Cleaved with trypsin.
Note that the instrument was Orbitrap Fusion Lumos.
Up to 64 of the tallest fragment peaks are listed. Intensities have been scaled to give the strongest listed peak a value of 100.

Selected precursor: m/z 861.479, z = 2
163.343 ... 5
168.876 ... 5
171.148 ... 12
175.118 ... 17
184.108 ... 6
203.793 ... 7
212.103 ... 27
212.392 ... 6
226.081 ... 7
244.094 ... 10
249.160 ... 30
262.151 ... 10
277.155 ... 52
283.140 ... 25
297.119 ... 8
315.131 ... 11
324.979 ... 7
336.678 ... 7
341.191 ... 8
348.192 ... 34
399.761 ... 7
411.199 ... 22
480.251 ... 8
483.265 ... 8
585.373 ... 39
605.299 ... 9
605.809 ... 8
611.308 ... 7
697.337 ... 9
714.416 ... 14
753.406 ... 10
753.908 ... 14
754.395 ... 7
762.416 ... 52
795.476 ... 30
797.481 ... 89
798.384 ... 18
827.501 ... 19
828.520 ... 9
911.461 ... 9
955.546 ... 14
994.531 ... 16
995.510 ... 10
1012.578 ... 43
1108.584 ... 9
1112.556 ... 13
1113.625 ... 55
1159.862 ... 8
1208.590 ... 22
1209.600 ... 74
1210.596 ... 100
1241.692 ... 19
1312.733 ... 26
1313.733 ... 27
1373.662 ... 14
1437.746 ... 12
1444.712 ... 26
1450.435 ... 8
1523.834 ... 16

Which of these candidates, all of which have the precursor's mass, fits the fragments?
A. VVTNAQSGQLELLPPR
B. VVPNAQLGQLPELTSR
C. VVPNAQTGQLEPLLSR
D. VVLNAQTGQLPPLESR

C, VVPNAQTGQLEPLLSR. Per candidate, the matched b and y ions number 3 for A, 7 for B, 12 for C and 4 for D.

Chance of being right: 0.99
Fragment assignments: 175.118 (y1), 262.151 (y2), 585.373 (y5), 714.416 (y6), 827.501 (y7), 955.546 (y8), 1012.578 (y9), 1113.625 (y10), 1241.692 (y11), 1312.733 (y12), 1523.834 (y14), 762.416 (y14++), 753.406 (y14-H2O++), 753.908 (y14-NH3++), 171.148 (a2), 283.140 (PNA internal), 411.199 (PNAQ internal), 1313.733 (y12 M+1)